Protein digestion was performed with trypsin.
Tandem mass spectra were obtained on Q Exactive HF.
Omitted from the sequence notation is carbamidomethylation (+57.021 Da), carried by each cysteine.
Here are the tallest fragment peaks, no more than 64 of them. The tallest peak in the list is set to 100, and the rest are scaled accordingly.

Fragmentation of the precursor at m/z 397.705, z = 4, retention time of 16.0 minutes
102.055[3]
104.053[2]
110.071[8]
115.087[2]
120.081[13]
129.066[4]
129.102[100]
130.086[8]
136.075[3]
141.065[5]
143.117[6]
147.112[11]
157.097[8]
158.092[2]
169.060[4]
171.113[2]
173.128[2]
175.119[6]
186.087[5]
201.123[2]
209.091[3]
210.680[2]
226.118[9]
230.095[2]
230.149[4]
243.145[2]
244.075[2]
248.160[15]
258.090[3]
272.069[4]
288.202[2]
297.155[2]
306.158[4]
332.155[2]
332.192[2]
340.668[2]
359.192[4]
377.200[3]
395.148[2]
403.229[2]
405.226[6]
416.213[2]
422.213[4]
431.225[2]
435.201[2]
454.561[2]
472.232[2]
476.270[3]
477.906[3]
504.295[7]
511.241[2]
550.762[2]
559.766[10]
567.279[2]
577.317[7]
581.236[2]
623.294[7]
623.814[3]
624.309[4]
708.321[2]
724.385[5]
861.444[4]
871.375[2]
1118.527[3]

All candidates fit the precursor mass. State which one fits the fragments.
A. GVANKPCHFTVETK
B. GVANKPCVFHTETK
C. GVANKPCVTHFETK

It's A: GVANKPCHFTVETK.

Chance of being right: 99%
Assignments: immonium E at 102.06; immonium H at 110.07; immonium F at 120.08; a2 at 129.10; y1-NH3 at 130.09; internal-VA-CO at 143.12; y1 at 147.11; b2 at 157.10; internal-AN-CO at 158.09; internal-VA at 171.11; internal-TV-CO at 173.13; internal-AN at 186.09; internal-TV at 201.12; internal-PC-CO at 230.10; y2-H2O at 230.15; internal-NK at 243.15; y2 at 248.16; internal-PC at 258.09; y3-H2O at 359.19; y3 at 377.20; internal-PCH at 395.15; y10+++ at 416.21; y7++ at 431.23; y4 at 476.27; y12+++ at 477.91; y8++ at 511.24; y9-H2O++ at 550.76; y9++ at 559.77; y5 at 577.32; y10++ at 623.81; y6 at 724.39; y7 at 861.44; y9 at 1118.53